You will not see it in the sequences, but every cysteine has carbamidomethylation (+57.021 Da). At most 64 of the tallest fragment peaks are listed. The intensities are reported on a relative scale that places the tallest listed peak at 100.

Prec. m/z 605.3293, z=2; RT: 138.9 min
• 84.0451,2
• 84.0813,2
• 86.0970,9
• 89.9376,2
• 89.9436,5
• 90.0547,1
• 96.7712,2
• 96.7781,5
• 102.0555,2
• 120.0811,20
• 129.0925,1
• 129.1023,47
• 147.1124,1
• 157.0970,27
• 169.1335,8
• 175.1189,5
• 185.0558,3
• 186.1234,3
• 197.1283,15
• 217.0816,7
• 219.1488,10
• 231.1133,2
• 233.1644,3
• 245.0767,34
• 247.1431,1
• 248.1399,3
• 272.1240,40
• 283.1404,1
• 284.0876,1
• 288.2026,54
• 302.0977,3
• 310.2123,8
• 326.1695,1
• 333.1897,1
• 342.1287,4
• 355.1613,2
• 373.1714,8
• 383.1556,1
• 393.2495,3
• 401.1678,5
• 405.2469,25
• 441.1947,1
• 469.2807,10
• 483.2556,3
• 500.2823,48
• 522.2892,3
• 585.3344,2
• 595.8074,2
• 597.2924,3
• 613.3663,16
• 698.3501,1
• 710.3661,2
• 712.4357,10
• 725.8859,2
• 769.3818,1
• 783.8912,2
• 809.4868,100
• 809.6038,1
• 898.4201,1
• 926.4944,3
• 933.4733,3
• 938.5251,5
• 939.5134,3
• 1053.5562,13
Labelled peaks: no assignments
Possible sequences: not identified

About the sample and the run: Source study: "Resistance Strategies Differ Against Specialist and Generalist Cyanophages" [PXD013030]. Recorded for this sample: organism: Synechococcus; treatment: cyanophage infection. The proteins had been digested by trypsin. Instrument: Q Exactive; fragmentation: HCD.